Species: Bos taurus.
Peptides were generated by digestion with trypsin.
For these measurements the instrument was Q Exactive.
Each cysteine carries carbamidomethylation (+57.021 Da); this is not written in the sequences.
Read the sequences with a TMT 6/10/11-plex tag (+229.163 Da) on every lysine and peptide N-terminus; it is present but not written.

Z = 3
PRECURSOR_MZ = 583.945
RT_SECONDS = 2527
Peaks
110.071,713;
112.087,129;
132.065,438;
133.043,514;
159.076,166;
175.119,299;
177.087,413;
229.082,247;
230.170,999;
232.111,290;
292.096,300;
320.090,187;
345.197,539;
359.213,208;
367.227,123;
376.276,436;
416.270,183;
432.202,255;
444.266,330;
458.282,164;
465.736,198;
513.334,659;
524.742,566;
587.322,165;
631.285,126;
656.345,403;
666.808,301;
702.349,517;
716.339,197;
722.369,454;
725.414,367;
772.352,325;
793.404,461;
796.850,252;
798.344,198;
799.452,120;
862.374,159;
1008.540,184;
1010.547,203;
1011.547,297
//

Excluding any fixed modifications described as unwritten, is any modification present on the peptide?
No reportable modification.

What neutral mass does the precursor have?
The expression (m/z − 1.00728) × 3 evaluates to 1748.813 Da.

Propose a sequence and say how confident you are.
EVEDCVSNRPCR
Conf.: probable

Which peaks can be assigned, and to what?
y1: 175.119
y3: 432.202
y8²⁺: 524.742
b1: 359.213
b2: 458.282
b3: 587.322
b4: 702.349
b5: 862.374
y6-NH3: 772.352
Imm-R-NH3: 112.087
Imm-C(cam): 133.043
tag ion: 230.170

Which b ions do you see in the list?
b1, b2, b3, b4 and b5.